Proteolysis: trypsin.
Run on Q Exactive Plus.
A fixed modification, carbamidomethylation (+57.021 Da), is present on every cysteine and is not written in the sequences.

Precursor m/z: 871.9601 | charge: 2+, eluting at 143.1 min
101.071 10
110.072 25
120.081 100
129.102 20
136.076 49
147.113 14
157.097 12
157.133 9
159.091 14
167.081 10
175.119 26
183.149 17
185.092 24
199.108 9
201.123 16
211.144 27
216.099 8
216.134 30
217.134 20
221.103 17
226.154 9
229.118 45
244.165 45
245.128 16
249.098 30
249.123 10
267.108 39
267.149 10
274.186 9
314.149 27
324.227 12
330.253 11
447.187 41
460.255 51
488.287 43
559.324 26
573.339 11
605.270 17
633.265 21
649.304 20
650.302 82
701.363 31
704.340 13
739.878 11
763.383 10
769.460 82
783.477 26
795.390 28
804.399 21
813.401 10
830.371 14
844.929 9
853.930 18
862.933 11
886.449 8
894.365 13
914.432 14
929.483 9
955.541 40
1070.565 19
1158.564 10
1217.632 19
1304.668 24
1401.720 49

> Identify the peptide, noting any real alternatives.
IDIPSFDWPIAPFPK
Posterior probability: 0.99

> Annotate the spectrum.
120.08 -> immonium F, 129.10 -> y1-18, 147.11 -> y1, 159.09 -> immonium W, 201.12 -> a2, 226.15 -> y2-18, 229.12 -> b2, 244.17 -> y2, 447.19 -> internal-PSFD, 488.29 -> y4, 559.32 -> y5, 633.27 -> internal-PSFDW, 701.36 -> y12(2+), 769.46 -> y7, 955.54 -> y8, 1070.57 -> y9, 1217.63 -> y10, 1304.67 -> y11, 1401.72 -> y12